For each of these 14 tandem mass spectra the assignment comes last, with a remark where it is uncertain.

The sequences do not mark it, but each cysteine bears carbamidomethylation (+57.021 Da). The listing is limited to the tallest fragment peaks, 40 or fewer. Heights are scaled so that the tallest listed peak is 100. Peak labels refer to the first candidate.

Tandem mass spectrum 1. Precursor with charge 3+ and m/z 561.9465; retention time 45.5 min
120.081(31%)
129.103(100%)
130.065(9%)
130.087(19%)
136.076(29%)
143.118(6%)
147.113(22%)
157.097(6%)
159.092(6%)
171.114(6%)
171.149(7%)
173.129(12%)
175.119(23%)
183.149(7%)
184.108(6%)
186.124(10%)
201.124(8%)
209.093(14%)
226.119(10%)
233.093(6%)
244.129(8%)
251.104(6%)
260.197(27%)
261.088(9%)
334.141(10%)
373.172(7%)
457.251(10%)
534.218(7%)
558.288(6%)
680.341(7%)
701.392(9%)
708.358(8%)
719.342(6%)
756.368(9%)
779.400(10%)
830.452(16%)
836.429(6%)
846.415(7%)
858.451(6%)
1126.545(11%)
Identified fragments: none made
Peptide candidates: none found
Measured neutral mass: 1682.818 Da

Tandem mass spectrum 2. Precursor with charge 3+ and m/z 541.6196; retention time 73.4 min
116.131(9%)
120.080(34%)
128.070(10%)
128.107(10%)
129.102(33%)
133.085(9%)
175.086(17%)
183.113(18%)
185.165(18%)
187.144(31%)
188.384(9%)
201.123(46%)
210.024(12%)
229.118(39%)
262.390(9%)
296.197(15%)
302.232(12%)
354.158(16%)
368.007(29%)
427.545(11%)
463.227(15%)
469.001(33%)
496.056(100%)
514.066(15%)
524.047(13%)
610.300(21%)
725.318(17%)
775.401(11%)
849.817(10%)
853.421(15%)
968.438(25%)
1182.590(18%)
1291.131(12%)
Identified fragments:
| m/z | ion |
|---|---|
| 463.227 | y4+ |
| 610.300 | y5+ +F |
| 725.318 | y6+ +D |
| 853.421 | y7+ +K |
| 968.438 | y8+ +D |
| 1182.590 | y10+ +TI |
| 229.118 | b2+ +LD |
| 129.102 | y1-H2O+ |
| 354.158 | y6-H2O++ |
| 201.123 | a2+ |
| 120.080 | imm F |
Peptide candidates:
1. LDLVTIDKDFGGW(ox)K 70%
2. something else 30%
Measured neutral mass: 1621.837 Da

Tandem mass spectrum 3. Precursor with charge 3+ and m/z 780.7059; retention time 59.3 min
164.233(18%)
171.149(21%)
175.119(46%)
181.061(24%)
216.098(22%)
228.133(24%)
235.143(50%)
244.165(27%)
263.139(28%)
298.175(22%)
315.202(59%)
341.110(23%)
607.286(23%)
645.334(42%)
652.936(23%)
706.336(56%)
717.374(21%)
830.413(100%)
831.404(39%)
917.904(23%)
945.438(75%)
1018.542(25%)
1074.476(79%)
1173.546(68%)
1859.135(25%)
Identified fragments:
| m/z | ion |
|---|---|
| 175.119 | y1+ +R |
| 645.334 | y6+ |
| 830.413 | y8+ +NA |
| 945.438 | y9+ +N(deam) |
| 1074.476 | y10+ +E |
| 1173.546 | y11+ +V |
| 263.139 | b2+ +YV |
| 706.336 | b6+ |
| 235.143 | a2+ |
| 216.098 | internal SQ |
| 228.133 | internal QV |
Peptide candidates:
1. YVESQVYQAVVEN(deam)NAAEQAAR 80%
2. YVESQVYQAVVENN(deam)AAEQAAR 10%
Measured neutral mass: 2339.096 Da

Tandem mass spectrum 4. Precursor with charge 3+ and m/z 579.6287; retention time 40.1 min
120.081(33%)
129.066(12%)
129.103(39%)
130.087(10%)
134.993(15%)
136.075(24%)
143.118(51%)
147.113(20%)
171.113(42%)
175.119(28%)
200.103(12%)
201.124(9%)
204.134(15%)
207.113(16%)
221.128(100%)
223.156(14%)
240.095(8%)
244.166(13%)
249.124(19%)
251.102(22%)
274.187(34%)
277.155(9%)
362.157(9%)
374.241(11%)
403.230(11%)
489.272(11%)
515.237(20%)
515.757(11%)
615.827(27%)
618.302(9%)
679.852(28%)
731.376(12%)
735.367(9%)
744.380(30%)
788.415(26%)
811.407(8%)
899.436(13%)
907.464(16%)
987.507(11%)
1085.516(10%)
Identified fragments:
| m/z | ion |
|---|---|
| 175.119 | y1+ +R |
| 274.187 | y2+ +V |
| 403.230 | y3+ +E |
| 731.376 | y6+ +RGD |
| 615.827 | y11++ |
| 679.852 | y12++ +Q |
| 744.380 | y13++ +E |
| 249.124 | b2+ +TF |
| 811.407 | y7-NH3+ |
| 735.367 | y13-H2O++ |
| 221.128 | a2+ |
| 201.124 | internal SI |
| 120.081 | imm F |
Peptide candidates:
1. TFEQSITTPRGDEVR with an M+1 precursor 99%
PTMs: none | Calculated monoisotopic mass: 1734.8537 Da | Explained intensity: 43% | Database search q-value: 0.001 | Measured neutral mass: 1735.864 Da (M+1 peak) | Order not fixed by the main ion series: T1-F2, S5-P9, R10-D12

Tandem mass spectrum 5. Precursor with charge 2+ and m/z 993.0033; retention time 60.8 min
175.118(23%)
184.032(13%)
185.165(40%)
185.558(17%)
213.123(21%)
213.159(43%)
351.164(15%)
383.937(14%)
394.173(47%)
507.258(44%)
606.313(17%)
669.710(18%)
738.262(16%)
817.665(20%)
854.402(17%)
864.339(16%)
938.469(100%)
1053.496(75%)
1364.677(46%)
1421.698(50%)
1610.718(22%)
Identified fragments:
| m/z | ion |
|---|---|
| 175.118 | y1+ +R |
| 938.469 | y8+ |
| 1053.496 | y9+ +N(deam) |
| 1364.677 | y12+ +PTI |
| 1421.698 | y13+ +G |
| 213.159 | b2+ +VL |
| 185.165 | a2+ |
Peptide candidates:
1. VLYSTGPTIN(deam)GTNLYQSR 90%
PTMs: deamidation on N10 | Calculated monoisotopic mass: 1983.9902 Da | Explained intensity: 56% | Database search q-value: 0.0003 | Measured neutral mass: 1983.992 Da | Order not fixed by the main ion series: V1-L2, Y3-T5, P7-I9, G11-S17

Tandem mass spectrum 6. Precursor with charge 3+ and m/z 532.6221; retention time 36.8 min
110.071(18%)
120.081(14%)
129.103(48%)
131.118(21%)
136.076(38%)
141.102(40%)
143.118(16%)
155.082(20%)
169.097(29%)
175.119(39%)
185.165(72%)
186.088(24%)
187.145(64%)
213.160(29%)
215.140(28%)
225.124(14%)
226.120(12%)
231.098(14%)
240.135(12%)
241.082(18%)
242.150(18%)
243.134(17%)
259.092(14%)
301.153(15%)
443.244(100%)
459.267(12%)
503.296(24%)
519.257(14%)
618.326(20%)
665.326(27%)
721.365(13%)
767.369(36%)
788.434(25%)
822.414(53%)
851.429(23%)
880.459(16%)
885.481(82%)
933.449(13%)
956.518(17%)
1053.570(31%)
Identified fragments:
| m/z | ion |
|---|---|
| 175.119 | y1+ +R |
| 503.296 | y4+ +EKA |
| 618.326 | y5+ +D |
| 788.434 | y7+ +GL |
| 885.481 | y8+ +P |
| 443.244 | y8++ |
| 956.518 | y9+ +A |
| 1053.570 | y10+ +P |
| 213.160 | b2+ +VL |
| 301.153 | y5-NH3++ |
| 185.165 | a2+ |
| 226.120 | internal APG |
| 240.135 | internal APA |
Peptide candidates:
1. VLEEAPAPGLDEKAR with an M+1 precursor 99%
PTMs: none | Calculated monoisotopic mass: 1593.8362 Da | Explained intensity: 42% | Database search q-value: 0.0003 | Measured neutral mass: 1594.844 Da (M+1 peak) | Order not fixed by the main ion series: V1-L2, E3-A5, G9-L10, E12-A14

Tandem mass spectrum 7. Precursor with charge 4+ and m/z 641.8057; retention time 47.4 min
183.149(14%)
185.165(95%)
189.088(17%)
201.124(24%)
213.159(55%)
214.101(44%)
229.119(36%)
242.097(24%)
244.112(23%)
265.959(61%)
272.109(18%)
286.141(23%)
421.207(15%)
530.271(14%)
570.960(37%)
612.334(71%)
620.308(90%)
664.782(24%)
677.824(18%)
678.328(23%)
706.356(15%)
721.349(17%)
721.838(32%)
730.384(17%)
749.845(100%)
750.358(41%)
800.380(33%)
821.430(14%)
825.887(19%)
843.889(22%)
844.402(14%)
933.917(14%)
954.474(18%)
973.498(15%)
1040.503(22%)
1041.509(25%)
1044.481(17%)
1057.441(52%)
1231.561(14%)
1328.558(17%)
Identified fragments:
| m/z | ion |
|---|---|
| 620.308 | y10++ |
| 677.824 | y11++ +D |
| 721.349 | y12++ +S |
| 749.845 | y13++ +G |
| 800.380 | y14++ +T |
| 843.889 | y15++ +S |
| 213.159 | b2+ +VI |
| 530.271 | y4-NH3+ |
| 730.384 | y6-NH3+ |
| 185.165 | a2+ |
| 286.141 | internal VEG |
| 678.328 | y11++ iso1 |
Peptide candidates:
1. VIVEGYTDSTGSDSYNQSLSERR with an M+1 precursor 90%
PTMs: none | Calculated monoisotopic mass: 2562.1834 Da | Explained intensity: 41% | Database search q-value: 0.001 | Measured neutral mass: 2563.194 Da (M+1 peak) | Order not fixed by the main ion series: V1-I2, V3-D8, S14-R23

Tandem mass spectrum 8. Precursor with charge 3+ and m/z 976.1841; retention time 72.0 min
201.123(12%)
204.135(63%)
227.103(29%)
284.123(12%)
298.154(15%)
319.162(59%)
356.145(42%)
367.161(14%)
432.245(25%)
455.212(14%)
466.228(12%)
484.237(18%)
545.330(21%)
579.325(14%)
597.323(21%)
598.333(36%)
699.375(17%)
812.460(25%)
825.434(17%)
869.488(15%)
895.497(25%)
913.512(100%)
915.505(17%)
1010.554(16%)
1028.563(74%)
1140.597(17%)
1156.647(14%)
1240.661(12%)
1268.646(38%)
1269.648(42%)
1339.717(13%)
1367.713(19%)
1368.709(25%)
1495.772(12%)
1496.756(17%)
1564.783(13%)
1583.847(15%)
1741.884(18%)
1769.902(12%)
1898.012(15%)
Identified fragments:
| m/z | ion |
|---|---|
| 204.135 | y2+ +GK |
| 319.162 | y3+ +N(deam) |
| 432.245 | y4+ +L |
| 545.330 | y5+ +L |
| 1028.563 | y10+ |
| 1156.647 | y11+ +K |
| 598.333 | b5+ |
| 699.375 | b6+ +T |
| 812.460 | b7+ +L |
| 913.512 | b8+ +T |
| 1010.554 | b9+ +P |
| 1268.646 | b11+ +EE |
| 1367.713 | b12+ +V |
| 1495.772 | b13+ +Q |
| 1269.648 | y23-NH3++ |
| 895.497 | b8-H2O+ |
| 1564.783 | b14-H2O+ |
| 1339.717 | a12+ |
| 201.123 | internal TV |
| 227.103 | internal PE |
| 284.123 | internal PGE |
| 356.145 | internal PEE |
| 455.212 | internal PEEV |
| 484.237 | internal PGETV |
| 597.323 | internal PGETVL |
| 1368.709 | b12+ iso1 |
Peptide candidates:
1. RVNLDTLTPEEVQSWKPGETVLLN(deam)GK with an M+2 precursor 90%
PTMs: deamidation on N24 | Calculated monoisotopic mass: 2923.5291 Da | Explained intensity: 79% | Measured neutral mass: 2925.530 Da (M+2 peak) | Order not fixed by the main ion series: R1-D5, S14-W15, P17-V21, G25-K26

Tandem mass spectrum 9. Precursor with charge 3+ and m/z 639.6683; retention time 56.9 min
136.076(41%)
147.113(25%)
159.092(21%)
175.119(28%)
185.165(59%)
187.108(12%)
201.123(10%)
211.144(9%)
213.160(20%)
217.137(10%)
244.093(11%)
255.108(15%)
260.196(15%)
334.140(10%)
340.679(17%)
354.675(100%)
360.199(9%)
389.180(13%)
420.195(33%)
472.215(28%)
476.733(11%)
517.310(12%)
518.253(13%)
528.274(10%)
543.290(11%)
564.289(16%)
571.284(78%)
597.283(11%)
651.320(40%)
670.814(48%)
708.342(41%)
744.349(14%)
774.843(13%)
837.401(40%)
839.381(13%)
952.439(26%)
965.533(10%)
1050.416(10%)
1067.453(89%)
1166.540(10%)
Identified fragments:
| m/z | ion |
|---|---|
| 147.113 | y1+ +K |
| 260.196 | y2+ +L |
| 965.533 | y9+ |
| 472.215 | b4+ |
| 571.284 | b5+ +V |
| 708.342 | b6+ +H |
| 354.675 | b6++ |
| 839.381 | b7+ +M |
| 420.195 | b7++ |
| 476.733 | b8++ +L |
| 670.814 | b12++ |
| 744.349 | b13++ +F |
| 518.253 | b9-H2O++ |
| 543.290 | a5+ |
| 185.165 | internal VL-CO |
| 213.160 | internal VL |
| 334.140 | internal GEF |
Peptide candidates:
1. RGD(me)EVHMLTTGEFAVLK 40%
2. RGDE(me)VHMLTTGEFAVLK 30%
3. R(me)GDEVHMLTTGEFAVLK 20%
Measured neutral mass: 1915.983 Da

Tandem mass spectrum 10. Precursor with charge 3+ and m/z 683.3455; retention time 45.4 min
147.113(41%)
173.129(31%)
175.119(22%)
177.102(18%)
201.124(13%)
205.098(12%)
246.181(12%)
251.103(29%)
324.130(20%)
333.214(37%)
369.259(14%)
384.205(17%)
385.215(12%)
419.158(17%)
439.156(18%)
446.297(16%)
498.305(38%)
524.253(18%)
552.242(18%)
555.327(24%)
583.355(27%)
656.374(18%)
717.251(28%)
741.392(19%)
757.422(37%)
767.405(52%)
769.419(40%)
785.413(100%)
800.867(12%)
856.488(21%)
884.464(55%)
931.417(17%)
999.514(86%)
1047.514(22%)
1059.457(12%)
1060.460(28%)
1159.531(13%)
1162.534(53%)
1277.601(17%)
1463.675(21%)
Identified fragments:
| m/z | ion |
|---|---|
| 147.113 | y1+ +K |
| 246.181 | y2+ +V |
| 333.214 | y3+ +S |
| 446.297 | y4+ +I |
| 583.355 | y5+ +H |
| 769.419 | y7+ +GE |
| 385.215 | y7++ |
| 1047.514 | y9+ +YD |
| 524.253 | y9++ |
| 1162.534 | y10+ +D |
| 369.259 | b3+ +RVL |
| 498.305 | b4+ +E |
| 555.327 | b5+ +G |
| 785.413 | b7+ +ET |
| 999.514 | b9+ +VD |
| 1277.601 | b11+ +YD |
| 1463.675 | b13+ +GE |
| 800.867 | b14++ +H |
| 767.405 | b7-H2O+ |
| 384.205 | b7-H2O++ |
| 757.422 | a7+ |
| 173.129 | internal TV-CO |
| 201.124 | internal TV |
| 324.130 | internal GEH |
| 439.156 | internal DGEH |
Peptide candidates:
1. RVLEGETVDYDGEHISVK with an M+2 precursor 99%
PTMs: none | Calculated monoisotopic mass: 2045.0065 Da | Explained intensity: 71% | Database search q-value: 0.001 | Measured neutral mass: 2047.015 Da (M+2 peak) | Order not fixed by the main ion series: R1-L3, E6-T7, Y10-D11, G12-E13

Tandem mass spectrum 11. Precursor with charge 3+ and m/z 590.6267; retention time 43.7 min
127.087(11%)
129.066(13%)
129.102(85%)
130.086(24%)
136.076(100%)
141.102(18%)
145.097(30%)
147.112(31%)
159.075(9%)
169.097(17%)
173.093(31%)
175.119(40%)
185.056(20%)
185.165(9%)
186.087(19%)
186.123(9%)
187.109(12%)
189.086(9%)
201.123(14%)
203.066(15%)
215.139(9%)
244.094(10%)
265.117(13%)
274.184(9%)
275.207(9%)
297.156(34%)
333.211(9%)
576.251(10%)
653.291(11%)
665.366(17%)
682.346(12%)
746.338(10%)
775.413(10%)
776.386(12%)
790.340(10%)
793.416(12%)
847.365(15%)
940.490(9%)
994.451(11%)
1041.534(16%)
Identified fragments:
| m/z | ion |
|---|---|
| 147.112 | y1+ +K |
| 275.207 | y2+ +K |
| 665.366 | y5+ +ENF |
| 793.416 | y6+ +Q |
| 940.490 | y7+ +F |
| 1041.534 | y8+ +T |
| 173.093 | b2+ +AT |
| 129.102 | y1-H2O+ |
| 130.086 | y1-NH3+ |
| 775.413 | y6-H2O+ |
| 776.386 | y6-NH3+ |
| 145.097 | a2+ |
| 297.156 | internal PAQ |
Peptide candidates:
1. ATPAQMQTFQENFKK with an M+1 precursor 95%
PTMs: none | Calculated monoisotopic mass: 1767.8614 Da | Explained intensity: 42% | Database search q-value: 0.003 | Measured neutral mass: 1768.858 Da (M+1 peak) | Order not fixed by the main ion series: A1-T2, P3-Q7, E11-F13

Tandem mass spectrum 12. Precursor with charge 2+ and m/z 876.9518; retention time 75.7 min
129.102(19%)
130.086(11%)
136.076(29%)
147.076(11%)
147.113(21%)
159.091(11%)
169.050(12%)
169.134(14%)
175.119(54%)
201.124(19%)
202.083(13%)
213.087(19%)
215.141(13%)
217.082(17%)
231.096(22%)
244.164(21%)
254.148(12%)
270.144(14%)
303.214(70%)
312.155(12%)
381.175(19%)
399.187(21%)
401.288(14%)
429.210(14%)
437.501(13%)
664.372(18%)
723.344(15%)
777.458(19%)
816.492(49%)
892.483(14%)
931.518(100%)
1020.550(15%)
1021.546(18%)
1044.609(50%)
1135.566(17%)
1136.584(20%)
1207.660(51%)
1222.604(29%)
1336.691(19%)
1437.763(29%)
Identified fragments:
| m/z | ion |
|---|---|
| 175.119 | y1+ +R |
| 401.288 | y3+ +LL |
| 816.492 | y7+ |
| 931.518 | y8+ +N(deam) |
| 1044.609 | y9+ +L |
| 1207.660 | y10+ +Y |
| 1336.691 | y11+ +E |
| 1437.763 | y12+ +T |
| 399.187 | b4-H2O+ |
| 201.124 | internal SI |
| 202.083 | internal SN |
| 213.087 | internal TE-H2O |
| 215.141 | internal IT |
| 231.096 | internal TE |
| 136.076 | imm Y |
Peptide candidates:
1. DSITEYLN(deam)SNITLLR 98%
PTMs: deamidation on N8 | Calculated monoisotopic mass: 1751.8941 Da | Explained intensity: 52% | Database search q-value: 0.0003 | Measured neutral mass: 1751.889 Da | Order not fixed by the main ion series: D1-I3, S9-T12

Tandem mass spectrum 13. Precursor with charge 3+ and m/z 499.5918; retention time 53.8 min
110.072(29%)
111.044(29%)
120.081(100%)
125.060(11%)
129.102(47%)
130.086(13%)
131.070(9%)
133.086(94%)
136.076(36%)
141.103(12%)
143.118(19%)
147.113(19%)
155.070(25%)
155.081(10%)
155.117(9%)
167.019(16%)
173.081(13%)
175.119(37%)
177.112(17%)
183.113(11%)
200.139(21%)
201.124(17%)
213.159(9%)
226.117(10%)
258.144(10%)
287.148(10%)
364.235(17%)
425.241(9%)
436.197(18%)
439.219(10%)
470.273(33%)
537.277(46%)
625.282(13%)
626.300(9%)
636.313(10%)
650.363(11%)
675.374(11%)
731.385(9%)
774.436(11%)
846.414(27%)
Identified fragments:
| m/z | ion |
|---|---|
| 175.119 | y1+ +R |
| 537.277 | y4+ +SQF |
| 650.363 | y5+ +I |
| 470.273 | b4+ |
| 731.385 | b7+ +FGG |
| 846.414 | b8+ +D |
| 120.081 | imm F |
Peptide candidates:
1. RLAEFGGDISQFR with an M+1 precursor 75%
2. something else 25%
Measured neutral mass: 1495.754 Da (M+1 peak)

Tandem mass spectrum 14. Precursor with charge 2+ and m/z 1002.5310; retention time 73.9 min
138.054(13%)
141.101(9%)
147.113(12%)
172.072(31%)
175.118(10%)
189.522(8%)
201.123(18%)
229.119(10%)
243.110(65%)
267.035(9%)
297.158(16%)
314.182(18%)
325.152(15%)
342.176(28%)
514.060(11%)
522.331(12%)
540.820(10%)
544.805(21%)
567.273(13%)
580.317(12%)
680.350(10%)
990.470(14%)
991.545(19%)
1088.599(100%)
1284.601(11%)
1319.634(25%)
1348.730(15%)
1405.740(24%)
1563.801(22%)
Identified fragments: none made
Peptide candidates: none found
Measured neutral mass: 2003.047 Da

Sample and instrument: Protein cleavage by trypsin. Which instrument and fragmentation? Q Exactive and HCD.